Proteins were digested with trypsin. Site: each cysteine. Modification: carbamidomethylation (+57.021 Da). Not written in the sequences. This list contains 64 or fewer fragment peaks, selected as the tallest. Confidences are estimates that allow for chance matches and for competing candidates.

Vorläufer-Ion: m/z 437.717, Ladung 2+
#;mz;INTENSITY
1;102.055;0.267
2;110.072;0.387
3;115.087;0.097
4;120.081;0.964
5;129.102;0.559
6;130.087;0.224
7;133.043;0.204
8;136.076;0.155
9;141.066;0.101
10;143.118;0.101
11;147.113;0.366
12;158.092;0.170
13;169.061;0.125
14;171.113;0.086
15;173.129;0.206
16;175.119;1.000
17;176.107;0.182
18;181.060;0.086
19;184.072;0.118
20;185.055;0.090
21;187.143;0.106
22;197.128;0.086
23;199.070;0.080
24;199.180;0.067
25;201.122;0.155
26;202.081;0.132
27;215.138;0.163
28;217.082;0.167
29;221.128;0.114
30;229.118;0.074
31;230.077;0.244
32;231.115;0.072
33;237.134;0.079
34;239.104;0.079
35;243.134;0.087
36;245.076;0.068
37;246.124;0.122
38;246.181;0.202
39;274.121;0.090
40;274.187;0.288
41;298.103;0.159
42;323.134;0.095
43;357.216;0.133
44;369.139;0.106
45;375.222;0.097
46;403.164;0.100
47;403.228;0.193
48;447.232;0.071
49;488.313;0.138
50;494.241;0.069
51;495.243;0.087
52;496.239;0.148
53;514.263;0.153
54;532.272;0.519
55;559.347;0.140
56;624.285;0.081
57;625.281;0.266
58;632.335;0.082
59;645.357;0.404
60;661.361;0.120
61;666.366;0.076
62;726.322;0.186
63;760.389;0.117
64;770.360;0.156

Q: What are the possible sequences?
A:
* NDLEEVR | high

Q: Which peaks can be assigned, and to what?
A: 102.055 = immonium E, 158.092 = y1-NH3, 175.119 = y1, 202.081 = a2, 230.077 = b2, 274.187 = y2, 403.228 = y3, 514.263 = y4-H2O, 532.272 = y4, 645.357 = y5, 760.389 = y6

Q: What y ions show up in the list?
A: y1, y2, y3, y4, y5 and y6.